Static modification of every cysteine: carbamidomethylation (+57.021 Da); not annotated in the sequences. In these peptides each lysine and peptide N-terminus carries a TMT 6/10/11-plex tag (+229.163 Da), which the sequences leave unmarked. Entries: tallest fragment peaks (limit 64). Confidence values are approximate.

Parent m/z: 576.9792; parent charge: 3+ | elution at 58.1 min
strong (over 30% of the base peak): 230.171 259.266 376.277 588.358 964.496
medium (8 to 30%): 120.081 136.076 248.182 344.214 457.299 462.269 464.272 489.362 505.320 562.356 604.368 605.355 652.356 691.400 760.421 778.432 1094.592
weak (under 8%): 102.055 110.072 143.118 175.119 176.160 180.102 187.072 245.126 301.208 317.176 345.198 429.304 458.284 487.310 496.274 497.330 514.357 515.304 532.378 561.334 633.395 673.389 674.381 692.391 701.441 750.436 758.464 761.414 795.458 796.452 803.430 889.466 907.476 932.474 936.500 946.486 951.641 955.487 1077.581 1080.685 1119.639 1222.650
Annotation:
* 376.277 = y1
* 505.320 = y2
* 652.356 = y3
* 344.214 = b1
* 457.299 = b2
* 604.368 = b3
* 691.400 = b4
* 778.432 = b5
* 907.476 = b6
* 964.496 = b7
* 1077.581 = b8
* 487.310 = y2-H2O
* 588.358 = y3-CH4SO
* 701.441 = y4-CH4SO
* 758.464 = y5-CH4SO
* 673.389 = b4-H2O
* 760.421 = b5-H2O
* 889.466 = b6-H2O
* 946.486 = b7-H2O
* 429.304 = a2
* 750.436 = a5
* 936.500 = a7
* 187.072 = internal-Q(+0.98)G
* 102.055 = imm(E)
* 120.081 = imm(F)
* 230.171 = tag ion
Rank 1: NLFSSQ(+0.98)GIM(+15.99)EK - confident, 99%
Calculated monoisotopic mass: 1727.9170 Da
Share of listed intensity explained: 56%
Bond coverage: 10 of 10
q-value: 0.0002
Species: Bacillus subtilis
Measured neutral mass: 1727.916 Da
Order not shown by the fragments: none

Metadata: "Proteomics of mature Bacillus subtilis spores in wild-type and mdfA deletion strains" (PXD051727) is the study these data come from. Organism of origin: Bacillus subtilis PY79. The sample: strain: PY79; material: mature spores; extract: high pH reversed-phase peptide fraction; fraction: 4. The peptides come from proteins digested with trypsin. The instrument was Orbitrap Fusion.